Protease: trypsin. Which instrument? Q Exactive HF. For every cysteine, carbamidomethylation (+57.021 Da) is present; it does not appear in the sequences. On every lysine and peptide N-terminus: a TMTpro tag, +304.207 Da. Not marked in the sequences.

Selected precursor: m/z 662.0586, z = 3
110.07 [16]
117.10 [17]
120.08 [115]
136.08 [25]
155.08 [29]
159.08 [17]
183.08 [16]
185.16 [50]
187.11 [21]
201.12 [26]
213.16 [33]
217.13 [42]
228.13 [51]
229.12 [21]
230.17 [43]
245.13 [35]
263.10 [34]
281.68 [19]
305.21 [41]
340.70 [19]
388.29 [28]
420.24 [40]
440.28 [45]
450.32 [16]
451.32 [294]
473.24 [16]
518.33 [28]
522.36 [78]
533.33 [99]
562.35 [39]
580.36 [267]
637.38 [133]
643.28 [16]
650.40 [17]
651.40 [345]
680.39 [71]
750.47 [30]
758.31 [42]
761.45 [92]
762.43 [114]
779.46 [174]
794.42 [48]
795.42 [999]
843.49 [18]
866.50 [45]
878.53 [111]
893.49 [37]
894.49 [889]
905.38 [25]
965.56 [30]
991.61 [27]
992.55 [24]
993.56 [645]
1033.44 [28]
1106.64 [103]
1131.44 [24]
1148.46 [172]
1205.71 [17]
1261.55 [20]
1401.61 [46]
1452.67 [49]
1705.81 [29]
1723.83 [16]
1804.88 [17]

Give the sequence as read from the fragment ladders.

Since the precursor at m/z 662.0586 has charge 3+, its neutral mass is 1983.154 Da.

The y ladder begins at 19.018 (water plus a proton) and is read from the C-terminus:
y1 451.32: +432.30 = K(+304.21)
y2 580.36: +129.04 = E
y3 651.40: +71.04 = A
y4 779.46: +128.06 = Q
y5 878.53: +99.07 = V
y6 991.61: +113.08 = L/I
Between the last y ion and the whole peptide (MH+): 992.55 = an unresolved gap

b series, N-terminal residue first, counted from a proton (1.007):
b1 420.24: +419.23 = D with the terminal +304.21
b2 533.33: +113.09 = L/I
b3 680.39: +147.06 = F
b4 795.42: +115.03 = D
b5 894.49: +99.07 = V
b6 993.56: +99.07 = V
b7 1106.64: +113.08 = L/I
b8 1205.71: +99.07 = V

So the match is DLFDVVIVQAEK, and its mass works out to 1983.154 Da. Caveat: nothing in these steps tells L from I.

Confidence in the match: almost certain, 99%
Peak assignments: imm(F) at 120.08 | internal VI-CO at 185.16 | internal VI at 213.16 | internal VQ at 228.13 | internal FD at 263.10 | y2-H2O++ at 281.68 | whole tag at 305.21 | b1 at 420.24 | internal VIVQ at 440.28 | y1 at 451.32 | b2 at 533.33 | y2-H2O at 562.35 | y2 at 580.36 | y3 at 651.40 | b3 at 680.39 | y4-H2O at 761.45 | y4-NH3 at 762.43 | y4 at 779.46 | b4 at 795.42 | a5 at 866.50 | y5 at 878.53 | b5 at 894.49 | a6 at 965.56 | y6 at 991.61 | b6 at 993.56 | b7 at 1106.64 | b8 at 1205.71